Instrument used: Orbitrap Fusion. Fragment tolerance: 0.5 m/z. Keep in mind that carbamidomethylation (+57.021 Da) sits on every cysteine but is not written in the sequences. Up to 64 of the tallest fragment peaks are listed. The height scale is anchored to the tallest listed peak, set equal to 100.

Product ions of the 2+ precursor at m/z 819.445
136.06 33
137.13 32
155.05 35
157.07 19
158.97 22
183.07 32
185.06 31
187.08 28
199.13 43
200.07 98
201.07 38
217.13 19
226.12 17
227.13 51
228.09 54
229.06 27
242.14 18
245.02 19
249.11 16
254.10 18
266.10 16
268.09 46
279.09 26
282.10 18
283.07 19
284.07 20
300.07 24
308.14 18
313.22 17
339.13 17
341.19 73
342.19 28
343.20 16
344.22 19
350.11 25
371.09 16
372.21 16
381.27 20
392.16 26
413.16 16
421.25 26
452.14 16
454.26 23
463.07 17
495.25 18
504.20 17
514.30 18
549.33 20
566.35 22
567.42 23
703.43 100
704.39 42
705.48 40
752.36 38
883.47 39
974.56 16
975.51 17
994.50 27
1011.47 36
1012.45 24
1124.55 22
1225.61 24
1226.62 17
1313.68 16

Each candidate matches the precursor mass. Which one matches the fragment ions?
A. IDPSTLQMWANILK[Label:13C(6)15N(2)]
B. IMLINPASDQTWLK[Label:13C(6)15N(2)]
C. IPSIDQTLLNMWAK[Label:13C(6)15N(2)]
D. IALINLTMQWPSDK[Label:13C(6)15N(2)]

(A)

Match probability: 99%
Peak identities: y1 155.05, y2 268.09, y3 381.27, y4 495.25, y5 566.35, y6 752.36, y7 883.47, y8 1011.47, y9 1124.55, y10 1225.61, b2 229.06, b4 413.16, b5 514.30, y5-NH3 549.33, y8-NH3 994.50, b3-H2O 308.14, imm. W 158.97, y8 isotope 1012.45, y10 isotope 1226.62